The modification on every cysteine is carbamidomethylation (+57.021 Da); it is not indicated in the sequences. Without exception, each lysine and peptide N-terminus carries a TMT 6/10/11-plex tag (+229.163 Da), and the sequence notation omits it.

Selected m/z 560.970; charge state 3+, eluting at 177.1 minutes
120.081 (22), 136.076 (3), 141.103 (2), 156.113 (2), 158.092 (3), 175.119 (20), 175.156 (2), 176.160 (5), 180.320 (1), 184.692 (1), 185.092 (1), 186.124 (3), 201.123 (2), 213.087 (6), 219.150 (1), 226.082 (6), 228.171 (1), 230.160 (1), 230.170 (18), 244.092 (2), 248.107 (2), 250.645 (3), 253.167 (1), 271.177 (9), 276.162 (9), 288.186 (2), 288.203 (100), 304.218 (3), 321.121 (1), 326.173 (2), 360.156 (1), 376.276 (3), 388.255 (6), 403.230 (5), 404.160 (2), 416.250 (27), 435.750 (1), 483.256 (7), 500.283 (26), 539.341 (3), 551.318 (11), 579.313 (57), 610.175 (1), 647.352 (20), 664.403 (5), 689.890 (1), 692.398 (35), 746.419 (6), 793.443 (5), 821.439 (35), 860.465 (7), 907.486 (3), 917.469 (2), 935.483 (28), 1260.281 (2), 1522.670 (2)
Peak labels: 175.119: y1; 288.203: y2; 403.230: y3; 500.283: y4; 250.645: y4++; 647.352: y5; 746.419: y6; 860.465: y7; 416.250: b1; 579.313: b2; 692.398: b3; 821.439: b4; 935.483: b5; 158.092: y1-NH3; 271.177: y2-NH3; 483.256: y4-NH3; 917.469: b5-H2O; 388.255: a1; 551.318: a2; 664.403: a3; 793.443: a4; 907.486: a5; 185.092: PD-CO internal; 213.087: PD internal; 226.082: EN-H2O internal; 244.092: EN internal; 326.173: PDL internal; 360.156: FPD internal; 120.081: immonium F; 136.076: immonium Y; 230.170: tag ion
Proposed peptide: WYLENVFPDLR
Confidence: 0.99
Alternative assignments: none
Modified residues: only the fixed ones; Molecular formula: C78[13C]4H118N17[15N]O20; Explained intensity: 90%; From protein: Polypeptide N-acetylgalactosaminyltransferase 5 (GALNT5, Q7Z7M9); Residues: 794-804; Organism: Homo sapiens; Observed mass: 1679.888 Da; Order not fixed by the main ion series: none

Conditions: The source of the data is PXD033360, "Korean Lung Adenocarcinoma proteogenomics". Sample origin: Homo sapiens. Experimental condition: material: lung tissue; clinical group: never-smoker lung adenocarcinoma without EGFR or ALK alteration; extract: tryptic peptides, high-pH reversed-phase fraction, global proteome; fraction: 18. Cleavage enzyme: trypsin. These are HCD spectra acquired on Q Exactive.